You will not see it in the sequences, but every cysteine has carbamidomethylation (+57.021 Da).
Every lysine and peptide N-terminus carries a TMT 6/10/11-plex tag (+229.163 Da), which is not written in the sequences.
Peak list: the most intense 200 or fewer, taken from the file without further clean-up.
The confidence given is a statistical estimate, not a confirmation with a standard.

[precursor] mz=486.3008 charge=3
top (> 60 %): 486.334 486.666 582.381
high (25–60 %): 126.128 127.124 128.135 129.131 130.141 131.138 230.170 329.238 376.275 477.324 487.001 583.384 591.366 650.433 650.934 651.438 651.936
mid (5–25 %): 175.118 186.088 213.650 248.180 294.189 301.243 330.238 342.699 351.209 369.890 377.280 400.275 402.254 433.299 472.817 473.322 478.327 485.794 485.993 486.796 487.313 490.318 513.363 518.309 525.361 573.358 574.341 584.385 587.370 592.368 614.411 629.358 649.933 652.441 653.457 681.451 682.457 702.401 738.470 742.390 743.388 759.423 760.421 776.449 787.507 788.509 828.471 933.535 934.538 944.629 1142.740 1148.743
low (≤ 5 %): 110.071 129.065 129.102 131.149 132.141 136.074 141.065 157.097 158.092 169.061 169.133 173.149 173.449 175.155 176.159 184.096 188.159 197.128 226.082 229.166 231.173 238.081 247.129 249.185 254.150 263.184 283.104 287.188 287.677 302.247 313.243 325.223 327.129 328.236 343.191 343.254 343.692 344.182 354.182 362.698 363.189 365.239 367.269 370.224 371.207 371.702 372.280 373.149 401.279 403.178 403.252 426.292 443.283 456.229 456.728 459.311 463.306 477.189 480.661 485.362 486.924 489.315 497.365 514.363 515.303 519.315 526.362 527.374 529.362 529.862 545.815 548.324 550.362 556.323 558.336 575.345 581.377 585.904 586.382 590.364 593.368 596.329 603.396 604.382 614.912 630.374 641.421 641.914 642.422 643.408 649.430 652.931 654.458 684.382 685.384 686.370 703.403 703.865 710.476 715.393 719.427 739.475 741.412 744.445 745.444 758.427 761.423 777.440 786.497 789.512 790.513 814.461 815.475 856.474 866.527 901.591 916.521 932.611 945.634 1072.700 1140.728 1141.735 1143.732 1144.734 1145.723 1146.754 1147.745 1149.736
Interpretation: VPVGVGQNTK, probability 99%
PTMs: only the fixed ones; Elemental formula: C59[13C]8H115N15[15N]2O18; Theoretical neutral mass: 1455.8815 Da; Bond coverage: 9 of 9; Precursor neutral mass: 1455.881 Da
Matched peaks: [(126.128, "tag reporter"), (127.124, "tag reporter"), (128.135, "tag reporter"), (129.102, "internal-VG-28"), (129.131, "tag reporter"), (130.141, "tag reporter"), (131.138, "tag reporter"), (131.149, "tag reporter"), (132.141, "tag reporter+i"), (157.097, "internal-VG"), (158.092, "internal-GQ-28"), (169.133, "internal-PV-28"), (186.088, "internal-GQ"), (197.128, "internal-PV"), (230.170, "cleaved tag"), (231.173, "cleaved tag+i"), (254.150, "internal-PVG"), (287.677, "y3-17(2+)"), (301.243, "a1"), (302.247, "a1+i"), (329.238, "b1"), (330.238, "b1+i"), (351.209, "y4-18(2+)"), (376.275, "y1"), (377.280, "y1+i"), (426.292, "b2"), (459.311, "y2-18"), (477.324, "y2"), (478.327, "y2+i"), (497.365, "a3"), (525.361, "b3"), (526.362, "b3+i"), (556.323, "y9-17(2+)"), (573.358, "y3-18"), (574.341, "y3-17"), (575.345, "y3-17+i"), (582.381, "b4"), (583.384, "b4+i"), (584.385, "b4+2i"), (591.366, "y3"), (592.368, "y3+i"), (593.368, "y3+2i"), (653.457, "a5"), (654.458, "a5+i"), (681.451, "b5"), (682.457, "b5+i"), (702.401, "y4-17"), (703.403, "y4-17+i"), (710.476, "a6"), (719.427, "y4"), (738.470, "b6"), (739.475, "b6+i"), (758.427, "y5-18"), (759.423, "y5-17"), (760.421, "y5-17+i"), (761.423, "y5-17+2i"), (776.449, "y5"), (866.527, "b7")]

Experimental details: The analysed material came from Arabidopsis thaliana. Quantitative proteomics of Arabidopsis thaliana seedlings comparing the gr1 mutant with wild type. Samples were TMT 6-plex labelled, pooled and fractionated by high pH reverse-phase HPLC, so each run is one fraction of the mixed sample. Digestion: trypsin. Recorded with HCD fragmentation (instrument: Q Exactive).